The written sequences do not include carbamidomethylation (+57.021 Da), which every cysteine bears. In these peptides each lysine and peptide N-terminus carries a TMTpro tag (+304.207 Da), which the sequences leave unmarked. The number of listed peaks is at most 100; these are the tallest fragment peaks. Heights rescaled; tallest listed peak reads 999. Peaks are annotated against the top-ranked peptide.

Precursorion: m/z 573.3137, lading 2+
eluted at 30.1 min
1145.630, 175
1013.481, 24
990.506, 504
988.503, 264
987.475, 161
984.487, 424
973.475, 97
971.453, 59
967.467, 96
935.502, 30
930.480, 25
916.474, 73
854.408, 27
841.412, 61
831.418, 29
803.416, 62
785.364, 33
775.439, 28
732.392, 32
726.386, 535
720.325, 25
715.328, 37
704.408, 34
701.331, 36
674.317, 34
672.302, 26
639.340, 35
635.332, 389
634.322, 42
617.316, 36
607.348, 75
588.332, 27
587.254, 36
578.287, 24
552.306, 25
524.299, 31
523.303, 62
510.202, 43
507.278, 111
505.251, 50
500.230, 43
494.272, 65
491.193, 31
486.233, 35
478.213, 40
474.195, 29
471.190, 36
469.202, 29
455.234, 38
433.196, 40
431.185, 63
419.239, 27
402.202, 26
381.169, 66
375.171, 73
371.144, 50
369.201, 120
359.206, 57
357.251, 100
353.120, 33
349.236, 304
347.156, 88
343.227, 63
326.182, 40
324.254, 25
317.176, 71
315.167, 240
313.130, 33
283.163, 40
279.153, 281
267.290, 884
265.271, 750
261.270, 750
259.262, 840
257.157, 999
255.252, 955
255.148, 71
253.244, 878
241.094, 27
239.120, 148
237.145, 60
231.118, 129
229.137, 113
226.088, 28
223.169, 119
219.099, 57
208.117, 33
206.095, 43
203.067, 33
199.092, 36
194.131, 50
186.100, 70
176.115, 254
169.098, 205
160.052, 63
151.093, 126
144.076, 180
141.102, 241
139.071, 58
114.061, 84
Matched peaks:
- 726.386: y7
- 507.278: b2 +DS
- 635.332: b3 +Q
- 732.392: b4 +P
- 803.416: b5 +A
- 255.148: y2-NH3
- 326.182: y3-NH3
- 494.272: y5-NH3
- 617.316: b3-H2O
- 607.348: a3
- 1145.630: prec
Proposed sequence: DSQPAAPR, 0.90
PTMs: only the fixed ones; Elemental formula: C42[13C]7H81N13[15N]2O16; Precursor mass error: -2.9 ppm; Intensity explained: 11%; Backbone bonds with an ion: 5 of 7; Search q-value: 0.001; Observed mass: 1144.613 Da; Residues whose order the peaks leave open: A6-R8

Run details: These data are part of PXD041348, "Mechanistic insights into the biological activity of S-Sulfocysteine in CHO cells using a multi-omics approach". This sample is of Cricetulus griseus origin. Sample conditions: run type: fraction series; strain: CHO-K1 GS; material: cells; extract: tryptic peptides, high pH reversed-phase fraction; fraction: fraction 1. Proteins were proteolysed with trypsin. Instrument for these spectra: timsTOF Pro.